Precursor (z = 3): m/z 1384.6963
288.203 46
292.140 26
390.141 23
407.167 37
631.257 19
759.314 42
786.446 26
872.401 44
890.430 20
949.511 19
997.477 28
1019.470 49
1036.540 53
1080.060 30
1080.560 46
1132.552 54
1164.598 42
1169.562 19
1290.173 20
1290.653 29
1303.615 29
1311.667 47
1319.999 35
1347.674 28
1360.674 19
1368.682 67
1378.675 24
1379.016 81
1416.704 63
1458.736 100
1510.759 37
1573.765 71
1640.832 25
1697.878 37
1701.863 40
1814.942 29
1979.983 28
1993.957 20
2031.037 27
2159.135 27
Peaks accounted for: 288.203 is y2, 292.140 is b2, 407.167 is b3, 631.257 is b5, 759.314 is b6, 786.446 is y7, 872.401 is b7, 890.430 is b15(2+), 949.511 is y8, 997.477 is b17(2+), 1019.470 is b8, 1036.540 is y9, 1080.060 is y18(2+), 1080.560 is y18(2+) iso1, 1132.552 is b9, 1164.598 is y10, 1169.562 is b20(2+), 1303.615 is b11, 1311.667 is y11, 1319.999 is y34(3+), 1347.674 is b23(2+), 1368.682 is y23(2+), 1378.675 is p-H2O(3+), 1379.016 is p-NH3(3+), 1416.704 is b12, 1458.736 is y12, 1510.759 is y26(2+), 1573.765 is y13, 1640.832 is y28(2+), 1701.863 is y14, 1814.942 is y15, 1993.957 is b17
Likeliest peptide: H[+57.0215]PDSHQLFIGNLPHEVDKSELKDFFQSYGNVVELR, probability 50% / [+57.0215]-HPDSHQLFIGNLPHEVDKSELKDFFQSYGNVVELR, probability 20%
The doubt is over which residue is modified.
Precursor neutral mass: 4151.067 Da

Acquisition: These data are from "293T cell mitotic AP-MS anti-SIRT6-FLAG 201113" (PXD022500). Taxonomy: Homo sapiens. Recorded for this sample: strain: HEK293T; material: cells; treatment: paclitaxel (mitotic arrest); time: mitosis; medium: DMEM with 10% fetal bovine serum; extract: anti-FLAG immunoprecipitation, in-gel digest. Enzymatic digestion was performed using trypsin. Instrument and fragmentation method: Q Exactive HF, HCD.